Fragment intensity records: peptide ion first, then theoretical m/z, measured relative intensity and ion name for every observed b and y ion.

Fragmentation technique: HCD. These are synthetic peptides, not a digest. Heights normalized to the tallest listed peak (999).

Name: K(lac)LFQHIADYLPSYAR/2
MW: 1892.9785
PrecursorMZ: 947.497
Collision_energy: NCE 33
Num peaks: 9
175.119 999 y(1)
314.207 848 b(2)
461.276 251 b(3)
593.304 304 y(5)
869.452 419 y(7)
984.479 327 y(8)
1055.516 380 y(9)
1168.600 406 y(10)
1305.659 442 y(11)

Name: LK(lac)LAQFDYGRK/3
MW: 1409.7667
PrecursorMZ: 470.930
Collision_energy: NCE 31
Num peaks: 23
147.113 928 y(1)
249.668 26 b(4)^2+
262.153 254 y(4)^2+
303.214 11 y(2)
313.697 39 b(5)^2+
314.207 999 b(2)
319.666 14 y(5)^2+
360.235 390 y(3)
427.292 646 b(3)
457.230 126 y(7)^2+
492.749 270 y(8)^2+
498.329 402 b(4)
523.299 679 y(4)
526.277 24 b(8)^2+
549.291 478 y(9)^2+
638.326 869 y(5)
649.349 142 y(10)^2+
773.456 38 b(6)
785.394 627 y(6)
888.483 36 b(7)
913.453 195 y(7)
984.490 212 y(8)
1097.574 28 y(9)

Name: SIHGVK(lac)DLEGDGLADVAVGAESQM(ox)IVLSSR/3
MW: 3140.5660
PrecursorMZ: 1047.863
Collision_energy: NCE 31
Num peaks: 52
175.119 465 y(1)
201.123 218 b(2)
262.151 403 y(2)
338.182 74 b(3)
349.183 999 y(3)
395.204 102 b(4)
405.211 43 b(7)^2+
411.231 32 y(7)^2+
462.267 844 y(4)
475.260 26 y(8)^2+
518.776 63 y(9)^2+
526.275 153 b(9)^2+
561.336 451 y(5)
583.298 179 y(10)^2+
612.299 90 b(11)^2+
640.810 254 b(12)^2+
674.420 84 y(6)
694.388 121 b(6)
696.861 119 y(13)^2+
697.352 215 b(13)^2+
732.380 70 y(14)^2+
732.870 80 b(14)^2+
790.384 585 b(15)^2+
809.415 186 b(7)
821.455 98 y(7)
839.427 37 y(16)^2+
839.918 203 b(16)^2+
875.436 306 b(17)^2+
922.499 257 b(8)
949.514 144 y(8)
953.481 82 b(19)^2+
1036.546 179 y(9)
1051.542 153 b(9)
1108.563 70 b(10)
1110.544 24 y(22)^2+
1161.066 4 b(23)^2+
1165.588 194 y(10)
1223.590 124 b(11)
1234.584 5 b(24)^2+
1236.625 259 y(11)
1280.612 100 b(12)
1291.126 10 b(25)^2+
1293.647 898 y(12)
1392.715 232 y(13)
1393.696 260 b(13)
1463.752 252 y(14)
1464.733 181 b(14)
1579.760 143 b(15)
1678.828 70 b(16)
1748.885 7 y(17)
1749.865 65 b(17)
1848.934 49 b(18)

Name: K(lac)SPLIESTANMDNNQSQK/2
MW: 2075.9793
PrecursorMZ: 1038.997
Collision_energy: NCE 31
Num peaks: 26
147.113 500 y(1)
275.171 99 y(2)
288.155 546 b(2)
362.203 290 y(3)
385.208 400 b(3)
490.262 39 y(4)
498.292 540 b(4)
557.293 55 b(10)^2+
604.305 50 y(5)
611.376 354 b(5)
718.348 212 y(6)
740.419 216 b(6)
833.375 321 y(7)
895.423 999 y(16)^2+
964.415 63 y(8)
999.536 82 b(9)
1078.458 520 y(9)
1149.495 238 y(10)
1244.619 138 b(11)
1250.543 225 y(11)
1337.575 250 y(12)
1359.646 35 b(12)
1466.618 661 y(13)
1579.702 60 y(14)
1692.786 22 y(15)
1789.839 56 y(16)

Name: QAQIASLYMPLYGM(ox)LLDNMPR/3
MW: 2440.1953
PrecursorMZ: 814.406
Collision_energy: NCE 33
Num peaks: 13
175.119 659 y(1)
272.172 622 y(2)
328.162 352 b(3)
517.255 802 y(4)
632.282 678 y(5)
718.357 223 y(12)^2+
745.366 999 y(6)
858.450 653 y(7)
875.462 534 b(8)
1006.503 449 b(9)
1062.507 940 y(9)
1225.570 483 y(10)
1435.707 408 y(12)

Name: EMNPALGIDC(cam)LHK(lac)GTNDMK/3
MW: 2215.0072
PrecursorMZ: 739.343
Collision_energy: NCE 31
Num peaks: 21
147.113 638 y(1)
254.115 26 y(4)^2+
261.090 652 b(2)
278.153 999 y(2)
375.133 274 b(3)
393.180 77 y(3)
472.186 75 b(4)
501.737 99 y(8)^2+
507.223 65 y(4)
543.223 87 b(5)
558.279 61 y(9)^2+
608.271 34 y(5)
656.307 50 b(6)
665.292 428 y(6)
695.808 80 y(11)^2+
713.329 22 b(7)
780.861 190 y(13)^2+
865.408 387 y(7)
1002.467 556 y(8)
1115.551 45 y(9)
1275.582 18 y(10)

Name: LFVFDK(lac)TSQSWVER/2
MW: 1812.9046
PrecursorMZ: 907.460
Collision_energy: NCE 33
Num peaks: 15
175.119 235 y(1)
261.160 999 b(2)
304.162 123 y(2)
360.228 190 b(3)
403.230 127 y(3)
589.309 112 y(4)
622.324 19 b(5)
676.341 227 y(5)
804.400 115 y(6)
891.432 559 y(7)
992.480 742 y(8)
1192.596 485 y(9)
1307.623 705 y(10)
1454.691 686 y(11)
1553.759 253 y(12)

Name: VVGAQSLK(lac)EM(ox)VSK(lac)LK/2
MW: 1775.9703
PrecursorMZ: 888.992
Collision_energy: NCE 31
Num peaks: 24
147.113 578 y(1)
199.144 495 b(2)
256.166 939 b(3)
260.197 521 y(2)
327.203 763 b(4)
428.250 276 b(8)^2+
455.261 242 b(5)
460.313 328 y(3)
542.293 116 b(6)
547.345 999 y(4)
618.349 264 y(9)^2+
646.413 105 y(5)
655.377 266 b(7)
789.924 542 y(13)^2+
793.449 380 y(6)
839.458 168 y(14)^2+
922.491 649 y(7)
984.536 140 b(9)
1122.608 778 y(8)
1131.571 135 b(10)
1235.692 478 y(9)
1322.724 564 y(10)
1450.782 57 y(11)
1578.841 161 y(13)